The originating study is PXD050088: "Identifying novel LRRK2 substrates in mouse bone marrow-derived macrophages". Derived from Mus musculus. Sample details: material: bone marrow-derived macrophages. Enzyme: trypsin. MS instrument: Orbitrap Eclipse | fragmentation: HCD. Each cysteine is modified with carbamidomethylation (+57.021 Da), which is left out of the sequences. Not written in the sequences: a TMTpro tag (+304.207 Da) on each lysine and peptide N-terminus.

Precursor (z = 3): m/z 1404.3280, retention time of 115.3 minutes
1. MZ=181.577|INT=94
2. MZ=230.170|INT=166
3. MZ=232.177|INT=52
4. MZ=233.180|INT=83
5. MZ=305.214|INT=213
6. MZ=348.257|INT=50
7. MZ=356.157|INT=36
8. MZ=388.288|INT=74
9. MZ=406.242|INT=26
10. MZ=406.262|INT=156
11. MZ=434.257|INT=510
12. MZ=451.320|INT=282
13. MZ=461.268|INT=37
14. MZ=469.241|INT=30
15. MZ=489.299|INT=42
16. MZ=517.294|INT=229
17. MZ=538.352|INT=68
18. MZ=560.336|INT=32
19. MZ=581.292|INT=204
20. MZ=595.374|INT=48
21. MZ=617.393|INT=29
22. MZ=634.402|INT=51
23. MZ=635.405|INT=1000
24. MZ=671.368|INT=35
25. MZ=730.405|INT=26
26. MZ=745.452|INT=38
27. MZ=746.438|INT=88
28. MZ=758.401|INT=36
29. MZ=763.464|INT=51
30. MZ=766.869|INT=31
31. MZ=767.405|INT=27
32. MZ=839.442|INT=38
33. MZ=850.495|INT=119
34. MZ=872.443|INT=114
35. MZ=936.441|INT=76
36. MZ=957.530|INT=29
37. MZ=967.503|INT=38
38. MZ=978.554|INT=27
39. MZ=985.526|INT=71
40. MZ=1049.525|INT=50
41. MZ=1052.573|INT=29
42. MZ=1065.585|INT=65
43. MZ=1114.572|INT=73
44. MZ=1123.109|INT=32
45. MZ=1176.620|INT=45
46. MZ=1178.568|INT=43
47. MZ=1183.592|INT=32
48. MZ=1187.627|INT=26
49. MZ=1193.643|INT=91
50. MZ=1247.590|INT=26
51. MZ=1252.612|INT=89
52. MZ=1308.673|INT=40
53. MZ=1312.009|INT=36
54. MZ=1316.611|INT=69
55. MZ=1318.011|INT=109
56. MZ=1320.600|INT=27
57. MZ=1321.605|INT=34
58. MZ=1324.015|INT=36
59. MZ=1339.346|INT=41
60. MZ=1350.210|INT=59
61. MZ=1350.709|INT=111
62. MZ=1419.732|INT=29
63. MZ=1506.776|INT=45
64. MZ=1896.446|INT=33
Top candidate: EM(ox)PGSNIES(ph)S(ph)PEVEERPAVLSALDQSQSQPSK, 98%
Modified residues: oxidation on M2, phosphorylation on S9 and phosphorylation on S10; Molecular formula: C158[13C]14H284N42[15N]4O69P2S; Calculated mass: 4209.9675 Da; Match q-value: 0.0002; From protein: Serine/arginine repetitive matrix protein 2 (Srrm2, Q8BTI8); Location: 1221-1252; Species: Mus musculus; Neutral mass: 4209.962 Da; Order not fixed by the main ion series: P3-N6, P11-V13, E15-L23
Peak assignments: intact tag 305.21, int. PGSN 356.16, a1 406.26, b1 434.26, y1 451.32, int. PGSNI 469.24, b2-CH4SO 517.29, y2 538.35, b2 581.29, y3-H2O 617.39, y3 635.41, b4-CH4SO 671.37, y4-H2O 745.45, y4-NH3 746.44, b5-CH4SO 758.40, y4 763.46, y5 850.50, b6-CH4SO 872.44, b6 936.44, y6 978.55, b7-CH4SO 985.53, b7 1049.53, y7 1065.59, b8-CH4SO 1114.57, y18 2+ 1123.11, y8-NH3 1176.62, b8 1178.57, y19 2+ 1187.63, y8 1193.64, b9-H3PO4 1247.59, y9 1308.67, y22 2+ 1350.21, y22 2+ isotope 1350.71